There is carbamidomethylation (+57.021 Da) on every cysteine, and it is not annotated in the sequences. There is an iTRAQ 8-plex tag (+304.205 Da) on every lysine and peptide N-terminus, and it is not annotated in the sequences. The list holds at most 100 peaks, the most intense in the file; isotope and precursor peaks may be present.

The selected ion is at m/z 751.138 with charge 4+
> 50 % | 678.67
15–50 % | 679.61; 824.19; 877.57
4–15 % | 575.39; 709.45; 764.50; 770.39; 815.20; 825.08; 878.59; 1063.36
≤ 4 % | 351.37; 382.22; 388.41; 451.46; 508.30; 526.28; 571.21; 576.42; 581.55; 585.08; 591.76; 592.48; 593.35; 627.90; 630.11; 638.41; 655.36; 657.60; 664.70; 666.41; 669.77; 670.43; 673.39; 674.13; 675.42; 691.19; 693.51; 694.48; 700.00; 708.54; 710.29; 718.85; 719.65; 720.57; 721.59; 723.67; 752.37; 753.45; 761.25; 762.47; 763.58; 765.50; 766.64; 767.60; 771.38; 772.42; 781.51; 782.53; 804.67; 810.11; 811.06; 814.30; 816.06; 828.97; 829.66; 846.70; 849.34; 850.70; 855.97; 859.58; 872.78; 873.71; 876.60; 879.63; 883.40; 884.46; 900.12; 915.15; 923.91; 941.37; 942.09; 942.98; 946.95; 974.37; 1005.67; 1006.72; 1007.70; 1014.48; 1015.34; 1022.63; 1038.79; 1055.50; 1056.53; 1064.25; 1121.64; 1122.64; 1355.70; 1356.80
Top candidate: TADTAIPFHSADDPPRPAFDSLLSR
Conf.: firm
Theoretical neutral mass: 3000.5248 Da
Bond coverage: 8 of 24
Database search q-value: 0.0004
Fragment matches: 575.39 [y5], 678.67 [y12^2], 941.37 [y17^2], 1063.36 [y19^2], 770.39 [y21^3], 592.48 [b3], 764.50 [b5], 877.57 [b6], 766.64 [b12^2], 824.19 [b13^2], 675.42 [b4-H2O], 815.20 [b13-H2O^2], 576.42 [y5 13C], 593.35 [b3 13C], 765.50 [b5 13C], 878.59 [b6 13C]

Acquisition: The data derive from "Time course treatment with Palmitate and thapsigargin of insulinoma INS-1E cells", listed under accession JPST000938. organism=Rattus rattus. Sample conditions: material: INS-1E insulinoma cells; strain: INS-1E. Protease used: trypsin. MS instrument: LTQ Orbitrap Velos | fragmentation: CID. Expect fragment mass errors of up to 0.5 m/z.